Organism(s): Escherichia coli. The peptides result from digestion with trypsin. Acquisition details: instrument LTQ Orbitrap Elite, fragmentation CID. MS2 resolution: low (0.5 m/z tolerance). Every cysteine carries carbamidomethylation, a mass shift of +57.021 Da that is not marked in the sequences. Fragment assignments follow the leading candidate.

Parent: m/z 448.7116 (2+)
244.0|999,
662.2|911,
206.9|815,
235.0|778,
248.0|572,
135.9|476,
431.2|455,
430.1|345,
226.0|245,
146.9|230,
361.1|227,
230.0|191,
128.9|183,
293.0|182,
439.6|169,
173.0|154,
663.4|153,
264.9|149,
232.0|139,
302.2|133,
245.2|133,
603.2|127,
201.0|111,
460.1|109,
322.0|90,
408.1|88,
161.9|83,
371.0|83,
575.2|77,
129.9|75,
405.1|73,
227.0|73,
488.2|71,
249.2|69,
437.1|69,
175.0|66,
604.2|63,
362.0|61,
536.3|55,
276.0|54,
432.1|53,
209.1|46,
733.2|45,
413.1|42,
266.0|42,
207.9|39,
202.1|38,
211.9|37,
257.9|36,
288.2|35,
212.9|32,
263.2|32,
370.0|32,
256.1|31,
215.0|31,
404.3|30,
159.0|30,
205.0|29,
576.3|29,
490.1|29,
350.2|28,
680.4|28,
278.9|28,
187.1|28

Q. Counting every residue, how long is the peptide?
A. 8 amino acid residues.

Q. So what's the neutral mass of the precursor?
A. 895.409 Da = 2 × (m/z − 1.00728).

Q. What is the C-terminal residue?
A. Arginine [R].

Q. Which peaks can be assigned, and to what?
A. 175.0 is y1 +R, 232.0 is y2 +G, 361.1 is y3 +E, 460.1 is y4 +V, 575.2 is y5 +D, 662.2 is y6 +S, 733.2 is y7 +A, 235.0 is b2 +YA, 322.0 is b3 +S, 437.1 is b4 +D, 215.0 is y2-NH3, 206.9 is a2, 439.6 is precursor-H2O++, 362.0 is y3 M+1, 576.3 is y5 M+1, 663.4 is y6 M+1

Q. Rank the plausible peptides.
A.
- YASDVEGR 0.99

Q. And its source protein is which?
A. Flagellar M-ring protein (fliF, P25798), residues 234 to 241.

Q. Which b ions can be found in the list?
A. b2, b3 and b4.

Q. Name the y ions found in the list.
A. y1, y2, y3, y4, y5, y6 and y7.

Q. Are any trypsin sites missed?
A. It has none.